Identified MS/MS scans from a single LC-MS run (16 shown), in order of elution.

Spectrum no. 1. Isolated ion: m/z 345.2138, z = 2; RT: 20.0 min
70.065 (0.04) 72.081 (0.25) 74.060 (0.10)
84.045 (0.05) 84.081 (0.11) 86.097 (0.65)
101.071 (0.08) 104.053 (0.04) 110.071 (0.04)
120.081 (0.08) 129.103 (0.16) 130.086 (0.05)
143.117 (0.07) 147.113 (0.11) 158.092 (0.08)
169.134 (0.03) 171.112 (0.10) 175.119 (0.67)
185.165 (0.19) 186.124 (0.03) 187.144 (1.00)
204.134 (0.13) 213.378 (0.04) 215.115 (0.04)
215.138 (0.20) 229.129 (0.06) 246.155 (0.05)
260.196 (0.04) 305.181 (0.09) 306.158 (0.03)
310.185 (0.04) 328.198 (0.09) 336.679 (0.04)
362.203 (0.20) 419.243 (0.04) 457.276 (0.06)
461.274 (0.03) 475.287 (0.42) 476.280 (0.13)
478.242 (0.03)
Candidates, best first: {"TLIGTGK": "99%"}
Peak labels:
147.113  y(1)
204.134  y(2)
305.181  y(3)
362.203  y(4)
475.287  y(5)
215.138  b(2)
129.103  y(1)-H2O
130.086  y(1)-NH3
186.124  y(2)-H2O
457.276  y(5)-H2O
74.060  a(1)
187.144  a(2)
143.117  internal IG-CO
171.112  internal IG
84.081  imm. K-NH3
86.097  imm. L/I

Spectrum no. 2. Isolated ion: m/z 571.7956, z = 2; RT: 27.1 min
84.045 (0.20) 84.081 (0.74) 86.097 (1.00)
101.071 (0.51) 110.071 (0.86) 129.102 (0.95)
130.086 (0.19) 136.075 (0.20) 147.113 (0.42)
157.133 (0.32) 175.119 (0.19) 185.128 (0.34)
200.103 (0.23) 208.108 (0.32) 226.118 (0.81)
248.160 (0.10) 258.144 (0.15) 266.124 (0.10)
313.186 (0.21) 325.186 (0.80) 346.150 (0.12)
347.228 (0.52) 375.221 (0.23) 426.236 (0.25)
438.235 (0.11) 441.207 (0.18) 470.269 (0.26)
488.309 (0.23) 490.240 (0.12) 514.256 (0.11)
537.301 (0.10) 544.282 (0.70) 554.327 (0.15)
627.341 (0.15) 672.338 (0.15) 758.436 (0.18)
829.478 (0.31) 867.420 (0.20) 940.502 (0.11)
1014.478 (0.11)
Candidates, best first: {"KFLDNSGYAK": "90%"}
Peak labels:
147.113  y(1)
438.235  y(4)
867.420  y(8)
1014.478  y(9)
129.102  y(1)-H2O
130.086  y(1)-NH3
84.081  imm. K-NH3
86.097  imm. L/I
136.075  imm. Y

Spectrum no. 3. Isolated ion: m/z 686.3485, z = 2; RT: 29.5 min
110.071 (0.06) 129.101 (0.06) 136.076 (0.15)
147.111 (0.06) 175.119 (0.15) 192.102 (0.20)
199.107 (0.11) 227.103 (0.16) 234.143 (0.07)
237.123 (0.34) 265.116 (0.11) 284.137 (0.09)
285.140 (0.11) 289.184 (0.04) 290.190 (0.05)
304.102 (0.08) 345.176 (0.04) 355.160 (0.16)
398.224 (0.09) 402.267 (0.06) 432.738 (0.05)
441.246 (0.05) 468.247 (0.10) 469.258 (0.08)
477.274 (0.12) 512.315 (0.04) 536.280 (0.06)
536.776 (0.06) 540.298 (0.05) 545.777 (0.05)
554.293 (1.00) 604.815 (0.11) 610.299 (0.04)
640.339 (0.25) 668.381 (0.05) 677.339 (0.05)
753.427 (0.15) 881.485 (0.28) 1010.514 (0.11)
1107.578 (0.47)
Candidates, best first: {"YTPEQLYSSKR": "99%"}
Peak labels:
175.119  y(1)
477.274  y(4)
640.339  y(5)
753.427  y(6)
881.485  y(7)
441.246  y(7)++
1010.514  y(8)
1107.578  y(9)
554.293  y(9)++
604.815  y(10)++
265.116  b(2)
432.738  y(7)-NH3++
545.777  y(9)-NH3++
237.123  a(2)
677.339  parent-H2O++
199.107  internal TP
227.103  internal PE
355.160  internal PEQ
468.247  internal PEQL
136.076  imm. Y

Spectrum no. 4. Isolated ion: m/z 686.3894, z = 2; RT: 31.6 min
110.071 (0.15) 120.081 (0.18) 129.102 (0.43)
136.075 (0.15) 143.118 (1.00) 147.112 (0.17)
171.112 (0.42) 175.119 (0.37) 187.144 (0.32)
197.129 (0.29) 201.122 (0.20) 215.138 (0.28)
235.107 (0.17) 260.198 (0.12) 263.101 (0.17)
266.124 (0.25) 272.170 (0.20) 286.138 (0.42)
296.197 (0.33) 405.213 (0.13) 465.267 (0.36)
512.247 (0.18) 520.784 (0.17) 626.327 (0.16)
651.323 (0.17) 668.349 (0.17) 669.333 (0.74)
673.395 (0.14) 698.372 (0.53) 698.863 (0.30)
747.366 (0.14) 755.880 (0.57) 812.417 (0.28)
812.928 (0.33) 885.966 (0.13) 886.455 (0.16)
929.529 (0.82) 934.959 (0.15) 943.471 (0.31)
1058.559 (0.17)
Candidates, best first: {"ITVEPVSEKELK": "90%"}
Peak labels:
147.112  y(1)
260.198  y(2)
929.529  y(8)
465.267  y(8)++
1058.559  y(9)
215.138  b(2)
129.102  y(1)-H2O
520.784  y(9)-H2O++
197.129  b(2)-H2O
296.197  b(3)-H2O
187.144  a(2)

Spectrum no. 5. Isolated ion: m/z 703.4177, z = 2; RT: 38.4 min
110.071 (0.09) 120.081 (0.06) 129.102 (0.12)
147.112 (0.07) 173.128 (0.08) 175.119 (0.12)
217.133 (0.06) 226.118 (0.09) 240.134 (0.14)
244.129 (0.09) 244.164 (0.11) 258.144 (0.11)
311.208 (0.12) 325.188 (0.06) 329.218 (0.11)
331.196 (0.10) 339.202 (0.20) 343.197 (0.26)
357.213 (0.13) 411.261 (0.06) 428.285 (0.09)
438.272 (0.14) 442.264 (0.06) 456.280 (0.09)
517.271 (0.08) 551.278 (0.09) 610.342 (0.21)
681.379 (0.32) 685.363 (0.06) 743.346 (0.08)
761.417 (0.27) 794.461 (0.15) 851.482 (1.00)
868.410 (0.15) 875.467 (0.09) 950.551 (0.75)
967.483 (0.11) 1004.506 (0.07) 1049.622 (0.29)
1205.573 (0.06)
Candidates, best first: {"IGSVVVGIAGQHIR": "99%"}
Peak labels:
175.119  y(1)
610.342  y(5)
681.379  y(6)
794.461  y(7)
851.482  y(8)
950.551  y(9)
1049.622  y(10)
258.144  b(3)
357.213  b(4)
456.280  b(5)
240.134  b(3)-H2O
339.202  b(4)-H2O
438.272  b(5)-H2O
329.218  a(4)
428.285  a(5)
226.118  internal GSV-H2O
244.129  internal GSV
343.197  internal GSVV
110.071  imm. H

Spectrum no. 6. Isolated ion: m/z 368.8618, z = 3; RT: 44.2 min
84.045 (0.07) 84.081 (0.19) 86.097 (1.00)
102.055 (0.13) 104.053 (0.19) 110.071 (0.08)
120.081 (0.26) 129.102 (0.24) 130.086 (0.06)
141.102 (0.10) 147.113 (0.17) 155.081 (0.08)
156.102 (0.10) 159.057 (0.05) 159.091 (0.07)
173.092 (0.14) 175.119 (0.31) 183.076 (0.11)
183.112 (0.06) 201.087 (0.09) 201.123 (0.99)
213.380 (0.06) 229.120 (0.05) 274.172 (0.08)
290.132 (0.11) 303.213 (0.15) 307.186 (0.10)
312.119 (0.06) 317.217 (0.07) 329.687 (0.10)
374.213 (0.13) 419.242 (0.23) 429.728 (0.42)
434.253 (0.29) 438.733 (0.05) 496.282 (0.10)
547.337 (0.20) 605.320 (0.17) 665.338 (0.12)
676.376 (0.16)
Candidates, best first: {"DIEAELMKR": "99%"}
Peak labels:
175.119  y(1)
303.213  y(2)
434.253  y(3)
547.337  y(4)
274.172  y(4)++
676.376  y(5)
374.213  y(6)++
438.733  y(7)++
229.120  b(2)
329.687  y(5)-H2O++
429.728  y(7)-H2O++
201.123  a(2)
173.092  internal EA-CO
183.076  internal EA-H2O
201.087  internal EA
84.045  imm. E-H2O
84.081  imm. K-NH3
86.097  imm. L/I
102.055  imm. E
104.053  imm. M

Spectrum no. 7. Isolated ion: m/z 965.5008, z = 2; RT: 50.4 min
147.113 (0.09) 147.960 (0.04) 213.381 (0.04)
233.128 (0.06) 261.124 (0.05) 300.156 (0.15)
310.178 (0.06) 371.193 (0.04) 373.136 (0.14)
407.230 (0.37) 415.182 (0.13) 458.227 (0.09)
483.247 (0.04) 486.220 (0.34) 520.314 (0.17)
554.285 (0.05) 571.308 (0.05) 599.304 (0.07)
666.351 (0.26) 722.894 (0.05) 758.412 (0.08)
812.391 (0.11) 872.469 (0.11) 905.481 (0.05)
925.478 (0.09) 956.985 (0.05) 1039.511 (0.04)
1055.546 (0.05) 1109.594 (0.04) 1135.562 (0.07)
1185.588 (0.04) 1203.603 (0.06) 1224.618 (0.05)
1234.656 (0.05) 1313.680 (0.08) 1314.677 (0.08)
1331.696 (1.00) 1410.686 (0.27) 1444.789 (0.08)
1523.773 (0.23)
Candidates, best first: {"ADIDALPVTERNDLPYK": "99%"}
Peak labels:
147.113  y(1)
310.178  y(2)
407.230  y(3)
520.314  y(4)
905.481  y(7)
1331.696  y(11)
666.351  y(11)++
1444.789  y(12)
722.894  y(12)++
758.412  y(13)++
872.469  y(15)++
300.156  b(3)
415.182  b(4)
486.220  b(5)
599.304  b(6)
1410.686  b(13)
1523.773  b(14)
1313.680  y(11)-H2O
1314.677  y(11)-NH3
458.227  a(5)
571.308  a(6)
956.985  parent-NH3++
233.128  internal PY-CO
261.124  internal PY

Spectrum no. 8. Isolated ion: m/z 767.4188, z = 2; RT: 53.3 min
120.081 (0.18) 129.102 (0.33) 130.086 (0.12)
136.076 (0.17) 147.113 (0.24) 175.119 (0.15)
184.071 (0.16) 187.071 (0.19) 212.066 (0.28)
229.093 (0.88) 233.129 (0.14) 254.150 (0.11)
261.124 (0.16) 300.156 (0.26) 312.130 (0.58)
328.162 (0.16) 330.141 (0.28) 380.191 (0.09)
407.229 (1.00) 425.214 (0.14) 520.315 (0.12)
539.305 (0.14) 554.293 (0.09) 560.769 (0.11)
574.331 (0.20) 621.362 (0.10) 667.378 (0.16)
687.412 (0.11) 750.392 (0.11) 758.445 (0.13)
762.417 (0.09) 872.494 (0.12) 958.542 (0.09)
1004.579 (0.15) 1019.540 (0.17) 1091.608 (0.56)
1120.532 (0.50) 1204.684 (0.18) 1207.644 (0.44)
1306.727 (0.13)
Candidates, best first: {"NNTISGLNVTIPYK": "99%"}
Peak labels:
147.113  y(1)
407.229  y(3)
520.315  y(4)
621.362  y(5)
1004.579  y(9)
1091.608  y(10)
1204.684  y(11)
229.093  b(2)
330.141  b(3)
129.102  y(1)-H2O
130.086  y(1)-NH3
212.066  b(2)-NH3
312.130  b(3)-H2O
425.214  b(4)-H2O
1207.644  b(12)-NH3
233.129  internal PY-CO
261.124  internal PY
136.076  imm. Y
Probably mixed in: NNVSTFNAIGGALTR/2 at m/z 767.90, with y(1) 175.119, b(3) 328.162, y(6) 574.331, y(7) 687.412, y(9) 872.494

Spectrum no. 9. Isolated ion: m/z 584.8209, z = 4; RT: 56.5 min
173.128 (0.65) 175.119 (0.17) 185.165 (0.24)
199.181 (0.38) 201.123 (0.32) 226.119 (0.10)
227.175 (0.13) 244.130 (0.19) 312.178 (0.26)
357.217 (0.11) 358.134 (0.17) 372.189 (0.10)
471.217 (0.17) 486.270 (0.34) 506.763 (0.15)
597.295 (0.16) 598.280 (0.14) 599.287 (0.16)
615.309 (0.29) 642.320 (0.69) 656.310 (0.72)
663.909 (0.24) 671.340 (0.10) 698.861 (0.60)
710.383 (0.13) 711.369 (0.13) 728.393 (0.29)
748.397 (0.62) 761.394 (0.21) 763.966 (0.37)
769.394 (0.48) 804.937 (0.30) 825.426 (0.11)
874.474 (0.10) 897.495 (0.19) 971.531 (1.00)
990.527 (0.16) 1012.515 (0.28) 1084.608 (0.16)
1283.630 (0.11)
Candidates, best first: {"ISGVGSNLLVIDGVDKLGGTEHR": "99%"}
Peak labels:
175.119  y(1)
312.178  y(2)
599.287  y(5)
656.310  y(6)
769.394  y(7)
897.495  y(8)
1012.515  y(9)
506.763  y(9)++
1283.630  y(12)
642.320  y(12)++
698.861  y(13)++
748.397  y(14)++
804.937  y(15)++
990.527  y(19)++
201.123  b(2)
357.217  b(4)
615.309  b(7)
728.393  b(8)
597.295  b(7)-H2O
598.280  b(7)-NH3
710.383  b(8)-H2O
711.369  b(8)-NH3
173.128  a(2)
199.181  internal LL-CO
227.175  internal LL
244.130  internal DK
372.189  internal GSNL
Probably mixed in: SLNDQLLPLYNSHLK/3 at m/z 585.65, with b(6) 671.340, y(6) 761.394, y(7) 874.474, y(8) 971.531, y(9) 1084.608

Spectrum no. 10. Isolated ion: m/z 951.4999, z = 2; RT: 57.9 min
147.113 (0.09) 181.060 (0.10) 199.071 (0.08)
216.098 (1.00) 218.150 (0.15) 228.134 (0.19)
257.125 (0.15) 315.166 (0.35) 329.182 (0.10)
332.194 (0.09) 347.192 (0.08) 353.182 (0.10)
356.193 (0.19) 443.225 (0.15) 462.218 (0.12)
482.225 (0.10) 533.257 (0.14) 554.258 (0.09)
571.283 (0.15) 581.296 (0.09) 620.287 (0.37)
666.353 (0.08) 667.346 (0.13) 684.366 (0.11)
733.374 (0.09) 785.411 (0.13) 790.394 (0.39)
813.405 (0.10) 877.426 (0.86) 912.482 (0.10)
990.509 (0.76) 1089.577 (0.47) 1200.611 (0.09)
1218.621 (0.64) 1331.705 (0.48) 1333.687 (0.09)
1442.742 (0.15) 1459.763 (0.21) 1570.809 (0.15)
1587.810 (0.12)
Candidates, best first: {"SQVQQLEVISGLSADEAK": "90%"}
Peak labels:
147.113  y(1)
218.150  y(2)
347.192  y(3)
462.218  y(4)
533.257  y(5)
620.287  y(6)
733.374  y(7)
790.394  y(8)
877.426  y(9)
990.509  y(10)
1089.577  y(11)
1218.621  y(12)
1331.705  y(13)
666.353  y(13)++
1459.763  y(14)
1587.810  y(15)
216.098  b(2)
315.166  b(3)
443.225  b(4)
571.283  b(5)
684.366  b(6)
813.405  b(7)
912.482  b(8)
329.182  y(3)-H2O
1200.611  y(12)-H2O
1442.742  y(14)-NH3
1570.809  y(15)-NH3
785.411  y(15)-H2O++
199.071  b(2)-NH3
554.258  b(5)-NH3
667.346  b(6)-NH3
228.134  internal QV
257.125  internal QQ
356.193  internal QVQ

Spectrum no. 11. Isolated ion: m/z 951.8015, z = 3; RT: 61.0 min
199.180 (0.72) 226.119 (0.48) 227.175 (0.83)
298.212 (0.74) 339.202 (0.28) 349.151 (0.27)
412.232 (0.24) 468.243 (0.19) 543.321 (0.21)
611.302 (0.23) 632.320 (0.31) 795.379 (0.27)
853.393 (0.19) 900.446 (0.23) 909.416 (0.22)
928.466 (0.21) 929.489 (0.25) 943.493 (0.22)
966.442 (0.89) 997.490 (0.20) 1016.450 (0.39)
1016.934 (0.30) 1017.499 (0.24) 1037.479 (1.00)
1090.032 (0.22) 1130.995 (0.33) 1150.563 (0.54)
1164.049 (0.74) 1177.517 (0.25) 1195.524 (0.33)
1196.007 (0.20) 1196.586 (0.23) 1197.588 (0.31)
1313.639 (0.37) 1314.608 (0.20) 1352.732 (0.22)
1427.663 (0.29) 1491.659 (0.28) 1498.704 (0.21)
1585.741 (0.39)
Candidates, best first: {"ILATQPQIEEMTANYLAGNYGYGHAK": "99%"}
Peak labels:
412.232  y(4)
632.320  y(6)
795.379  y(7)
909.416  y(8)
966.442  y(9)
1037.479  y(10)
1150.563  y(11)
1313.639  y(12)
1427.663  y(13)
1498.704  y(14)
1164.049  y(21)++
227.175  b(2)
298.212  b(3)
199.180  a(2)
226.119  internal QP
339.202  internal PQI
349.151  internal ANY
468.243  internal PQIE

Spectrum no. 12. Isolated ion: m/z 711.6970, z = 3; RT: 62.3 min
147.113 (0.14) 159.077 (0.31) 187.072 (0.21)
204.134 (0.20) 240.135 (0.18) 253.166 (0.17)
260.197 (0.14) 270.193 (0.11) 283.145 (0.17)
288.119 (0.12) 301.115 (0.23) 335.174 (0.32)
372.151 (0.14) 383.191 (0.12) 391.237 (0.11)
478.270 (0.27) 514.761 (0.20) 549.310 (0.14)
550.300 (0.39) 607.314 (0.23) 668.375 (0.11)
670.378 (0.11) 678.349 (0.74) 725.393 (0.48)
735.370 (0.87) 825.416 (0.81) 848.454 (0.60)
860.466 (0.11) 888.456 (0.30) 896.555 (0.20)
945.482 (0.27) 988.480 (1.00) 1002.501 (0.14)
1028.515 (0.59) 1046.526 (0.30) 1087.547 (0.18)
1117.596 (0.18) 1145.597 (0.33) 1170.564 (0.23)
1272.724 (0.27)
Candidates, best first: {"IRPEATGYGTVYFAESMLK": "99%"}
Peak labels:
147.113  y(1)
260.197  y(2)
391.237  y(3)
478.270  y(4)
607.314  y(5)
678.349  y(6)
825.416  y(7)
988.480  y(8)
1087.547  y(9)
270.193  b(2)
668.375  b(6)
725.393  b(7)
888.456  b(8)
945.482  b(9)
1046.526  b(10)
1145.597  b(11)
253.166  b(2)-NH3
240.135  b(4)-NH3++
549.310  b(5)-H2O
550.300  b(5)-NH3
1028.515  b(10)-H2O
514.761  b(10)-H2O++
860.466  a(8)
1117.596  a(11)
159.077  internal TG
288.119  internal AES

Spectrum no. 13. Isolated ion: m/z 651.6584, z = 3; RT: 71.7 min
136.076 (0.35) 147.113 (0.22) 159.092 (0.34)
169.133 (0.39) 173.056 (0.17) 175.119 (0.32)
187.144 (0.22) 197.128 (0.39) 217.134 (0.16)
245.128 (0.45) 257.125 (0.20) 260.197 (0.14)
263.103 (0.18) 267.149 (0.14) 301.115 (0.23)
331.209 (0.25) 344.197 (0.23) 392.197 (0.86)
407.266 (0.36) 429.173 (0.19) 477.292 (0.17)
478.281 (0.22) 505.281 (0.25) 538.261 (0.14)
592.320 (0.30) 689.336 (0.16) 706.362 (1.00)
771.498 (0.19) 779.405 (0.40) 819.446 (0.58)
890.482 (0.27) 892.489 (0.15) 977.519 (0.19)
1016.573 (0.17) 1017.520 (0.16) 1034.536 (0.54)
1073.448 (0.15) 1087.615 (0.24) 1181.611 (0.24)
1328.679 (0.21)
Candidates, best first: {"GDQQPVFFGSALNNFGVR": "99%"}
Peak labels:
175.119  y(1)
331.209  y(3)
478.281  y(4)
592.320  y(5)
706.362  y(6)
819.446  y(7)
890.482  y(8)
977.519  y(9)
1034.536  y(10)
1181.611  y(11)
1328.679  y(12)
173.056  b(2)
301.115  b(3)
429.173  b(4)
689.336  y(6)-NH3
1017.520  y(10)-NH3
169.133  internal PV-CO
197.128  internal PV
257.125  internal QQ
344.197  internal PVF

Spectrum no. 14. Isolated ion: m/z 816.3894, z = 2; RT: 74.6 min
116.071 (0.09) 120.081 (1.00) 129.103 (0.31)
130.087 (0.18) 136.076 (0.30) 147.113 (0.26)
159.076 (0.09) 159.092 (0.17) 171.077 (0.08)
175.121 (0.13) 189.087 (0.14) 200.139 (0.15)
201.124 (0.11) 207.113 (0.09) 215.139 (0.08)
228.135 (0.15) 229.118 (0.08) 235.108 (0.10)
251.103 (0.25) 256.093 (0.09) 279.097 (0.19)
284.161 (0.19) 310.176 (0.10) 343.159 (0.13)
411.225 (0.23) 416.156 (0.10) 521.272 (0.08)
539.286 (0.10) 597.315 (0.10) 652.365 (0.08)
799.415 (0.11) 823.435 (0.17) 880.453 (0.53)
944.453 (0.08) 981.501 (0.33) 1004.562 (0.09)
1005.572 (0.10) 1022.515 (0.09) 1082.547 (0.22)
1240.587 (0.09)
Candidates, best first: {"DYLSMNDFDVTLAK": "90%"}
Peak labels:
147.113  y(1)
1022.515  y(9)
1240.587  y(11)
279.097  b(2)
129.103  y(1)-H2O
130.087  y(1)-NH3
200.139  y(2)-H2O
201.124  y(2)-NH3
251.103  a(2)
120.081  imm. F
136.076  imm. Y

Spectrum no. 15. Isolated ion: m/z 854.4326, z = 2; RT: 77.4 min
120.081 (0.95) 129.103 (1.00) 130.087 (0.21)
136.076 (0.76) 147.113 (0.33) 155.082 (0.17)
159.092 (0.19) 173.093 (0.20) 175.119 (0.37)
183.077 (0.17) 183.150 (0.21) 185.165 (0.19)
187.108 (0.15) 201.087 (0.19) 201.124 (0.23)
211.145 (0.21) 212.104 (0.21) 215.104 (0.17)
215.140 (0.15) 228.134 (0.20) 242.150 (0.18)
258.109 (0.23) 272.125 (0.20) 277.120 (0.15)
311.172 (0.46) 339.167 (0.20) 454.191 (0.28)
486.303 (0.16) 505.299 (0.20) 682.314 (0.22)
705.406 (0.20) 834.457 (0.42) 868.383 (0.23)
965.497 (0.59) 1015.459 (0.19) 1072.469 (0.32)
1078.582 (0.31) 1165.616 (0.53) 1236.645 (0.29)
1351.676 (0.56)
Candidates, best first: {"EAGVDASLMESLGTSIK": "90%"}
Peak labels:
147.113  y(1)
505.299  y(5)
705.406  y(7)
834.457  y(8)
965.497  y(9)
1078.582  y(10)
1165.616  y(11)
1236.645  y(12)
1351.676  y(13)
201.087  b(2)
258.109  b(3)
129.103  y(1)-H2O
130.087  y(1)-NH3
183.077  b(2)-H2O
339.167  b(4)-H2O
454.191  b(5)-H2O
1072.469  b(11)-H2O
173.093  a(2)
187.108  internal VD-CO
201.124  internal SL
215.104  internal VD
228.134  internal AGV
272.125  internal GVD

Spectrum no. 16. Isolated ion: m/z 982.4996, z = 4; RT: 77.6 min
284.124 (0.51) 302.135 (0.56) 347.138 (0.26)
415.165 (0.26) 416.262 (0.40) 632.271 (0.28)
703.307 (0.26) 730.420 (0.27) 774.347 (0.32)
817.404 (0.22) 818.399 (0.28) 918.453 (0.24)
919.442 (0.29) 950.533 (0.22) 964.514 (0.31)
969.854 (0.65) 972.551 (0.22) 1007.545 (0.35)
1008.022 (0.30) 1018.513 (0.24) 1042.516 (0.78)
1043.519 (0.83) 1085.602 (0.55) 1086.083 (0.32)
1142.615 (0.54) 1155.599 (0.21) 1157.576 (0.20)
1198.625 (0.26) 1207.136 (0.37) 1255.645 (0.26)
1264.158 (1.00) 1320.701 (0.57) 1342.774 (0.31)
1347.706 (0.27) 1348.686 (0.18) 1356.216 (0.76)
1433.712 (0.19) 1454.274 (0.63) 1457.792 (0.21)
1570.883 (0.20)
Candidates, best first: {"DVSMQAAAMNPVALNENGVDQTVIDKEIEIAKDQLR with an M+1 precursor": "90%"}
Peak labels:
416.262  y(3)
730.420  y(6)
972.551  y(8)
1342.774  y(11)
1457.792  y(12)
1570.883  y(13)
1007.545  y(17)++
1085.602  y(19)++
1142.615  y(20)++
1207.136  y(21)++
1264.158  y(22)++
1320.701  y(23)++
1356.216  y(24)++
1454.274  y(26)++
969.854  y(26)+++
302.135  b(3)
632.271  b(6)
703.307  b(7)
774.347  b(8)
1198.625  y(21)-NH3++
1255.645  y(22)-NH3++
1347.706  y(24)-NH3++
284.124  b(3)-H2O
415.165  b(4)-H2O
347.138  internal SMQ

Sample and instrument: The sample was obtained from Maribacter sp. MAR_2009_72. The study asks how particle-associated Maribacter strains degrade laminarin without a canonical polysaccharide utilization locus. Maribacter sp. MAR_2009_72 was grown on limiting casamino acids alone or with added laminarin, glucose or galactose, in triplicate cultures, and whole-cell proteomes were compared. The sample: strain: MAR_2009_72 (DSM 29384); material: cells; medium: HaHa_100V with 0.3 g/L casamino acids; treatment: galactose; dose: 2 g/L; time: harvest at OD600 0.25. The protease here was trypsin. Run on Q Exactive HF, fragmented with HCD.